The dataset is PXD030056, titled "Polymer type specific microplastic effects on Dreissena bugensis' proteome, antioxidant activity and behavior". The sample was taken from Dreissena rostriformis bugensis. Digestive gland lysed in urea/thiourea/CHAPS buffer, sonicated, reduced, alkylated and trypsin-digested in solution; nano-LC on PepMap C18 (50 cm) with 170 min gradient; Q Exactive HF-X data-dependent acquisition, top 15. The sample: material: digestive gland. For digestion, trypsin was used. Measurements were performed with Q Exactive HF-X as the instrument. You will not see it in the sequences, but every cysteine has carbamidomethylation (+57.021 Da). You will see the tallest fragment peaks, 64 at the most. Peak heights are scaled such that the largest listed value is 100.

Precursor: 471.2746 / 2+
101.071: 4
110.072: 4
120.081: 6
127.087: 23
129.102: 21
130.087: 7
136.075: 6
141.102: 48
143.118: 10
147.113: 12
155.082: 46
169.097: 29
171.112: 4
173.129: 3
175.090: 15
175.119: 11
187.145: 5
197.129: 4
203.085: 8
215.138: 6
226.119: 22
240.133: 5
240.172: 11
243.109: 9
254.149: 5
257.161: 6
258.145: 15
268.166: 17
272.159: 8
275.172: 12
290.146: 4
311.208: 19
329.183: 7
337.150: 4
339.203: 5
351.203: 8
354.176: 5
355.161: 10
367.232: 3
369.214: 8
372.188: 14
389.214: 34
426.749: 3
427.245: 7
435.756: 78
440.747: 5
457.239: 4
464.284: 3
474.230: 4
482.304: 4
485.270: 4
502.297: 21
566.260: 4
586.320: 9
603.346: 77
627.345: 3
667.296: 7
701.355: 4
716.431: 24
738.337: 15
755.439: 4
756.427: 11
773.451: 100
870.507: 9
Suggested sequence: APGITLNQK
Conf.: 99%
Modified residues: none
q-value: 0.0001
Protein match: EF-hand domain-containing protein (DPMN_095713, A0A9D4L7Y8)
Position in protein: 2-10
Observed mass: 940.535 Da
Order taken from the database: none
Interpreted peaks: imm(Q) = 101.071 | int. PG-28 = 127.087 | y1-18 = 129.102 | y1-17 = 130.087 | a2 = 141.102 | int. GI-28 = 143.118 | y1 = 147.113 | int. PG = 155.082 | b2 = 169.097 | int. GI = 171.112 | int. IT-28 = 187.145 | int. IT-18 = 197.129 | int. IT = 215.138 | b3 = 226.119 | int. NQ = 243.109 | int. GIT-18 = 254.149 | y2-18 = 257.161 | y2-17 = 258.145 | int. PGI = 268.166 | int. GIT = 272.159 | y2 = 275.172 | a4 = 311.208 | int. TLN = 329.183 | b4 = 339.203 | int. PGIT = 369.214 | y3-17 = 372.188 | y3 = 389.214 | y8-18^2 = 426.749 | y8-17^2 = 427.245 | y8^2 = 435.756 | int. TLNQ = 457.239 | y4-17 = 485.270 | y4 = 502.297 | y5-17 = 586.320 | y5 = 603.346 | y6 = 716.431 | y7-18 = 755.439 | y7-17 = 756.427 | y7 = 773.451 | y8 = 870.507